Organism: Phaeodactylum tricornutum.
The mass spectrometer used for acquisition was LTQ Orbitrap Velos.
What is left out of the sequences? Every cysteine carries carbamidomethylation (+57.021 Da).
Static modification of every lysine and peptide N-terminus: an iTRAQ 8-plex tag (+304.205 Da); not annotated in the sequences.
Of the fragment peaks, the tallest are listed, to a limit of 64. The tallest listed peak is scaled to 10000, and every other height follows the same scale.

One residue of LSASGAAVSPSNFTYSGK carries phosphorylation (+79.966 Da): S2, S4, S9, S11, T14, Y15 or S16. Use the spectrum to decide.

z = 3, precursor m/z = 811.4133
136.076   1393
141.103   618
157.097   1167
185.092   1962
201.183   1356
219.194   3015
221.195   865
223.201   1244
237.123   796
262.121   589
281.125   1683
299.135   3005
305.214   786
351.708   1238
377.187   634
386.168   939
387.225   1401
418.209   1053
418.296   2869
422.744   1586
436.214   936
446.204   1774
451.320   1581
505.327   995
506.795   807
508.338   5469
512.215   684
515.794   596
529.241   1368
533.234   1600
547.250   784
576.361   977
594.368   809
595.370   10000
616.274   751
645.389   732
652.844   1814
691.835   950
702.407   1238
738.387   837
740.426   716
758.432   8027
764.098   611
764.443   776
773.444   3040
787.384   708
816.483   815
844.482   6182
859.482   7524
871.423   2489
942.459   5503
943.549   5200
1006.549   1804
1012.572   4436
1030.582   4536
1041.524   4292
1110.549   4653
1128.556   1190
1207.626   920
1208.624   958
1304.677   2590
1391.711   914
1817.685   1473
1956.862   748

The ions b2 at 505.327 and b3 at 576.361 fit S4 and not S2. Take b6 at 871.423, b7 at 942.459 and b8 at 1041.524: this evidence fits S4 and not S9. The fragment evidence, b7 at 942.459, b8 at 1041.524 and y9 at 1304.677, agrees with S4 but not with S11. Site assignment: S4 (LSAS[Phospho]GAAVSPSNFTYSGK).

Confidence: confident
Ions assigned: 136.076 [imm Y] | 157.097 [internal SP-CO] | 185.092 [internal SP] | 262.121 [internal NF] | 281.125 [internal PSN-H2O] | 299.135 [internal PSN] | 305.214 [whole tag] | 386.168 [internal SPSN] | 418.296 [b1] | 446.204 [internal PSNF] | 451.320 [y1] | 505.327 [b2] | 508.338 [y2] | 547.250 [internal PSNFT] | 576.361 [b3] | 595.370 [y3] | 645.389 [b4-H3PO4] | 652.844 [y9 2+] | 702.407 [b5-H3PO4] | 740.426 [y4-H2O] | 758.432 [y4] | 773.444 [b6-H3PO4] | 844.482 [b7-H3PO4] | 859.482 [y5] | 871.423 [b6] | 942.459 [b7] | 943.549 [b8-H3PO4] | 1006.549 [y6] | 1030.582 [b9-H3PO4] | 1041.524 [b8] | 1110.549 [b9-H2O] | 1128.556 [b9] | 1207.626 [y8] | 1208.624 [y8 13C] | 1304.677 [y9] | 1391.711 [y10]